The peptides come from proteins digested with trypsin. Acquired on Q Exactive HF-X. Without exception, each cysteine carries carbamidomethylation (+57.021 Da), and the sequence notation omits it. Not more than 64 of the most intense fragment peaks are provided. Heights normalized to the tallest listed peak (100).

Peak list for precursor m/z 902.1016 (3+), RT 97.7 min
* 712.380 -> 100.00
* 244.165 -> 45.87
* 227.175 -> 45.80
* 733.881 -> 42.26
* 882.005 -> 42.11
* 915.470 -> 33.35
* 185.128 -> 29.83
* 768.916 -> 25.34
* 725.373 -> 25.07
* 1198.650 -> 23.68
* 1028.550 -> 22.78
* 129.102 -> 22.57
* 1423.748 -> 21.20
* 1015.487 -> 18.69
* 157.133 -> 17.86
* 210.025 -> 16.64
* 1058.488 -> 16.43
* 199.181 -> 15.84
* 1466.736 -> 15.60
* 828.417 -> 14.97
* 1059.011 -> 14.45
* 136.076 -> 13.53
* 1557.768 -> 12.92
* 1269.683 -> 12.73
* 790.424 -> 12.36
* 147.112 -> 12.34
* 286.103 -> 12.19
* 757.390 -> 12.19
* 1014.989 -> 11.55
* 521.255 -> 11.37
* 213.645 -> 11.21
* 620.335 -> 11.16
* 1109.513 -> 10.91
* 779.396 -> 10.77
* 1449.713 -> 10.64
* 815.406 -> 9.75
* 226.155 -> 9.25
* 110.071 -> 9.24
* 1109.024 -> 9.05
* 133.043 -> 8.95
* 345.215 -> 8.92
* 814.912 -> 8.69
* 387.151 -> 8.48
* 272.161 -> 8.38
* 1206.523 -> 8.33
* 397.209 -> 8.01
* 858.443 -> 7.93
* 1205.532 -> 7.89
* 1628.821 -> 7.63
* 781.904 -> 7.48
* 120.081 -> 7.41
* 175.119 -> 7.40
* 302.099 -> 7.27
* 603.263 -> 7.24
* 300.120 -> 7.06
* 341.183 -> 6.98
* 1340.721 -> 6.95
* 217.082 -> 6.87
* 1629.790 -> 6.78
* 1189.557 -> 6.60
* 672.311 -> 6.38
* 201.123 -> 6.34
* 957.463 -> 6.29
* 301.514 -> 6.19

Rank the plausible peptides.
LASSETSN[Deamidated]GEVAGCAAGLLGTHQFTPK
Confidence in the match: 0.95
Could also be: n/a

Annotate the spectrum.
y2 (244.165), y8 (915.470), b2 (185.128), y11 (1198.650), y9 (1028.550), y1-H2O (129.102), y20 2+ isotope (1015.487), a2 (157.133), y15 (1557.768), y12 (1269.683), y1 (147.112), y6 (757.390), y20 2+ (1014.989), y5 (620.335), y15 2+ (779.396), y2-H2O (226.155), Imm-H (110.071), y22 2+ (1109.024), Imm-C(cam) (133.043), y3 (345.215), y16 2+ (814.912), b3 (272.161), y7 (858.443), y16 (1628.821), Imm-F (120.081), int N[Deamidated]GE (302.099), b4-H2O (341.183), y13 (1340.721), y19 2+ (957.463)

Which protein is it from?
Dipeptidyl peptidase 3 (DPMN_086530, A0A9D4QVA4, Dreissena polymorpha), residues 236 to 262.

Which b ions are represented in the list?
b2 and b3.

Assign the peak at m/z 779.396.
It is y15 2+ at m/z 779.396: the last 15 residues (GCAAGLLGTHQFTPK), charge 2+.

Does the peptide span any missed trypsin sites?
No missed cleavages.